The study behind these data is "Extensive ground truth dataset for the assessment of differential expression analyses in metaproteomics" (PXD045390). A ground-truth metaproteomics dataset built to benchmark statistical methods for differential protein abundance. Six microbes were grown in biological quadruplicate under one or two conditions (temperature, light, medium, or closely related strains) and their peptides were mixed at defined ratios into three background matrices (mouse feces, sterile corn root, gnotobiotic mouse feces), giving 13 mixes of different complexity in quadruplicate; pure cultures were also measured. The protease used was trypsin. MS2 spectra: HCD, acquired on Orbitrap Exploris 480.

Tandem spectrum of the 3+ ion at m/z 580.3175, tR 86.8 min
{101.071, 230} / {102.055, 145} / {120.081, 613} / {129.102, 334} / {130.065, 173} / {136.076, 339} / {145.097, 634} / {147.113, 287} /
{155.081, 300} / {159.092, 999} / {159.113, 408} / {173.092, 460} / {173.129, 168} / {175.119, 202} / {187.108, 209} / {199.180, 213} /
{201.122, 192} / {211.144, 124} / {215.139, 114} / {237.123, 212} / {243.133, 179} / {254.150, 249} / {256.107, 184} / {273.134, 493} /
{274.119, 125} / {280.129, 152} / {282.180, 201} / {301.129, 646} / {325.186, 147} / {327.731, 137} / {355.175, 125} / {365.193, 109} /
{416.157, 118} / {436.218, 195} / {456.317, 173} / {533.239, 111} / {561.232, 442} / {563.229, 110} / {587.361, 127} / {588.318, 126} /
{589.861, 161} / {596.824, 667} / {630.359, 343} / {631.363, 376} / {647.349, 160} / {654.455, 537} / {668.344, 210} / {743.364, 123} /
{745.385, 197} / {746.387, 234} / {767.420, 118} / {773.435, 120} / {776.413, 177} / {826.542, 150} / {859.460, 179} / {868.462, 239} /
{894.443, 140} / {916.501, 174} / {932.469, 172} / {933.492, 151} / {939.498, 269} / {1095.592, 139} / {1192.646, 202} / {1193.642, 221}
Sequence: AEM(ox)NVPPSATAPLVVVK (0.90)
Mods: oxidation on M3
Elemental formula: C77H131N19O24S
Calculated monoisotopic mass: 1737.9335 Da
Explained intensity: 18%
Cleavages seen: 5 of 16
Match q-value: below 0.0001
Order taken from the database: A1-V5, P6-A9, T10-A11, P12-V14
Fragment assignments: 102.06 [immonium E], 129.10 [y1-H2O], 147.11 [y1], 173.09 [a2], 173.13 [y3 2+], 327.73 [y6 2+], 533.24 [a5], 561.23 [b5], 589.86 [y12 2+], 654.46 [y6], 826.54 [y8]
Apparently also in the isolation window: TAWSVPGVATVENHIR, 3+, precursor 579.65. Ions: 175.12 [y1], 668.34 [y5], 767.42 [y6], 868.46 [y7], 939.50 [y8], 1095.59 [y10], 1192.65 [y11]